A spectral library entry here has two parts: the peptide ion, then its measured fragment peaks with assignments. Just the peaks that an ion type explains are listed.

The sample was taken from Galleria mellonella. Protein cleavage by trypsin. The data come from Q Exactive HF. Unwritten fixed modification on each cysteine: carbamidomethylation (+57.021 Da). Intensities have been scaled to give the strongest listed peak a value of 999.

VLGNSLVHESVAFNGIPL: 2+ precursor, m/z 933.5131
[201.12,42] <SL internal>
[213.16,40] <b2>
[229.16,999] <y2>
[240.14,23] <SVA-H2O internal>
[258.14,34] <SVA internal>
[262.12,28] <FN internal>
[285.16,32] <LGN internal>
[319.14,53] <FNG internal>
[390.18,27] <AFNG internal>
[453.21,25] <VHES internal>
[567.31,25] <b6-NH3>
[754.39,45] <b15-NH3(2+)>
[762.89,71] <b15(2+)>
[792.47,26] <a8>
[820.47,69] <b8>
[931.50,22] <b9-H2O>
[949.51,97] <b9>
[1018.53,38] <b10-H2O>
[1019.53,39] <b10-NH3>
[1036.55,98] <b10>
[1117.61,83] <b11-H2O>
[1135.60,75] <b11>
[1206.66,156] <b12>
[1353.72,57] <b13>
[1354.71,57] <b13 13C>
[1467.78,38] <b14>
[1507.77,30] <b15-NH3>
[1524.78,165] <b15>
[1620.84,31] <b16-NH3>
[1637.87,175] <b16>
[1638.87,225] <b16 13C>
Confidence: high

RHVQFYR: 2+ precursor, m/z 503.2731
[209.14,123] <HV-CO internal>
[228.14,90] <VQ internal>
[237.13,90] <HV internal>
[261.15,122] <b4(2+)>
[277.14,195] <b2-NH3>
[294.17,78] <b2>
[321.16,250] <y2-NH3>
[334.69,113] <b5(2+)>
[393.23,85] <b3>
[416.22,88] <b6(2+)>
[425.22,169] <y6(2+)>
[494.76,999] <precursor-NH3(2+)>
[521.30,258] <b4>
[613.31,354] <y4>
[640.37,264] <a5>
[651.33,150] <b5-NH3>
[668.36,308] <b5>
[712.38,506] <y5>
[831.43,288] <b6>
[832.41,136] <y6-NH3>
[849.44,684] <y6>
Confidence: high

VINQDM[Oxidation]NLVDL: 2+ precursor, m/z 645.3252
[213.16,252] <b2>
[229.12,263] <y2-H2O>
[247.13,999] <y2>
[327.20,260] <b3>
[358.14,180] <NQD internal>
[455.26,114] <b4>
[471.22,90] <INQD internal>
[570.29,326] <b5>
[814.34,139] <b7-NH3>
[831.37,217] <b7>
[944.45,132] <b8>
Confidence: high